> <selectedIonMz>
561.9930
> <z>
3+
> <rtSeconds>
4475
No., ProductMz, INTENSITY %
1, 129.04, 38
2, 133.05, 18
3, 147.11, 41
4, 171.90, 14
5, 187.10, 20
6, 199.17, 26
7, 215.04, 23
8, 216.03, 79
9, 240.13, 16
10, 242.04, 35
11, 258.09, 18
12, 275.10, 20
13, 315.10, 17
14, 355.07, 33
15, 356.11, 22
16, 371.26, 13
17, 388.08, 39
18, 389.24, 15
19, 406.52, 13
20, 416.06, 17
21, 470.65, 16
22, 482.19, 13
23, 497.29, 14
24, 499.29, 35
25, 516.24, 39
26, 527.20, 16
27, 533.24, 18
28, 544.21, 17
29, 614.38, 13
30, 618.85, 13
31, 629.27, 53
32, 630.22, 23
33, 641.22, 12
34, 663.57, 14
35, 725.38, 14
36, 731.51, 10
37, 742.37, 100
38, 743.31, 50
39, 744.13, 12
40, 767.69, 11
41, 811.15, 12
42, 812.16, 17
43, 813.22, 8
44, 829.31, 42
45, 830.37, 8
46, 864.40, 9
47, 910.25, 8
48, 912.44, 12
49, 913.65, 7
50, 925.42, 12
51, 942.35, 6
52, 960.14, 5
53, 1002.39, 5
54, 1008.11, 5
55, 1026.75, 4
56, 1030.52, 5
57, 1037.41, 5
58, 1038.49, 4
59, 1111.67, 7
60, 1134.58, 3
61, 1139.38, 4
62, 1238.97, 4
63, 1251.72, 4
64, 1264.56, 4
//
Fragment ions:
129.04  y1-H2O
147.11  y1
216.03  b2
258.09  y2-NH3
275.10  y2
315.10  b3
388.08  y3
389.24  y3 M+1
416.06  b4
516.24  y4
629.27  y5
630.22  y5 M+1
641.22  b6-NH3
725.38  y6-NH3
742.37  y6
743.31  y6 M+1
829.31  b8
830.37  b8 M+1
912.44  y8
925.42  b9-NH3
942.35  b9
1026.75  y9
1037.41  b10-H2O
1251.72  y11-NH3
Assignment: TNVTLENGILIQLQK [near certain]
Chemical formula: C74H130N20O24 | Precursor error: +0.3 ppm | Share of listed intensity explained: 55% | Organism: Xenopus laevis | Observed mass: 1682.957 Da

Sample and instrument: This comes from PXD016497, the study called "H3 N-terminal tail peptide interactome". The analysed material came from Xenopus laevis. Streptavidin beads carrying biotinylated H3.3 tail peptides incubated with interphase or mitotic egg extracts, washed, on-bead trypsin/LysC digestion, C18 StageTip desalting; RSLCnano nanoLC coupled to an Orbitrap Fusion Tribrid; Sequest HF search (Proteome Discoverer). Conditions of this sample: material: egg extract; extract: biotinylated H3.3 N-terminal tail peptide pull-down, streptavidin beads. Protease: trypsin. Spectra were acquired by HCD fragmentation. Fragments were measured at unit resolution, so match them within 0.5 m/z.